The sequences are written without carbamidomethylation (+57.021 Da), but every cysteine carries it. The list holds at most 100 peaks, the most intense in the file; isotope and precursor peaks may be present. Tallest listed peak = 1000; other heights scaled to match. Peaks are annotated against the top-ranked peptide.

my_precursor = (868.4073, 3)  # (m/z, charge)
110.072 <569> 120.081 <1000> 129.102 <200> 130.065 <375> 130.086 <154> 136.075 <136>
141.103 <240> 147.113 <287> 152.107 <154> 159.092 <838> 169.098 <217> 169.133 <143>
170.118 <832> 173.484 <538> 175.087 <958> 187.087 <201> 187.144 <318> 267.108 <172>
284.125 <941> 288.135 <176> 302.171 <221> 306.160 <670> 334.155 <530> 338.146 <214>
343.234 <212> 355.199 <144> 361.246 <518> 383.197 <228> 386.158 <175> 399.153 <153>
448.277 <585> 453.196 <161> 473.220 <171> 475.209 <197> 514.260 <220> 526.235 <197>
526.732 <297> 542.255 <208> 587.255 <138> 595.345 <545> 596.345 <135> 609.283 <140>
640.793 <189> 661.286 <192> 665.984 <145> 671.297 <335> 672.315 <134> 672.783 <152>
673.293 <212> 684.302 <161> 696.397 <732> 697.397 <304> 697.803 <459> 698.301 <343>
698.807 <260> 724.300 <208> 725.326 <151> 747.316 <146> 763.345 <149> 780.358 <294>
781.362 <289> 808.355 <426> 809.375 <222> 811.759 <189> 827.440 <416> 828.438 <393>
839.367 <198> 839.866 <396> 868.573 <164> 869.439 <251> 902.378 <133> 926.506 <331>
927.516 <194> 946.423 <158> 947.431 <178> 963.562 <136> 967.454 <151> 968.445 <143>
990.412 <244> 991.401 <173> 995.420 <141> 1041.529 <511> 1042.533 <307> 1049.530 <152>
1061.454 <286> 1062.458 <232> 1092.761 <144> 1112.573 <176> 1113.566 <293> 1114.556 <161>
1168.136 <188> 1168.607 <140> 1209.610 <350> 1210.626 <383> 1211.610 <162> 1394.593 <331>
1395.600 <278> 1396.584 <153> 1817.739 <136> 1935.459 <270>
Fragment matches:
147.113,y1
361.246,y2
448.277,y3
595.345,y4
696.397,y5
827.440,y6
926.506,y7
1041.529,y8
1112.573,y9
1209.610,y10
334.155,b2
542.255,b4
671.297,b5
808.355,b6
526.235,b8²⁺
1394.593,b11
697.803,b11²⁺
839.367,b14²⁺
129.102,y1-H2O
130.086,y1-NH3
343.234,y2-H2O
306.160,a2
514.260,a4
780.358,a6
284.125,internal DPA
338.146,internal AHE
383.197,internal PADV
399.153,internal DDPA
475.209,internal AHEH
110.072,imm H
120.081,imm F
159.092,imm W
596.345,y4 iso1
697.397,y5 iso1
698.301,b11²⁺ iso1
698.807,b11²⁺ iso2
781.362,a6 iso1
828.438,y6 iso1
839.866,b14²⁺ iso1
927.516,y7 iso1
1042.533,y8 iso1
1395.600,b11 iso1
Peptide: FWAHEHWGLDDPADVMTFSK(hib)K (90%)
Chemical formula: C121H167N29O34S
Precursor mass error: +1.9 ppm
Share of listed intensity explained: 56%
Bond coverage: 15 of 20
Order taken from the database: F1-W2, A3-H4, W7-G8, L9-D11

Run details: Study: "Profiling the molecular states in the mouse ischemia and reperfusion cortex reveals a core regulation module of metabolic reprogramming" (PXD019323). The sample comes from Mus musculus. Digestion of the proteins employed trypsin. MS2 spectra: HCD, acquired on Q Exactive Plus.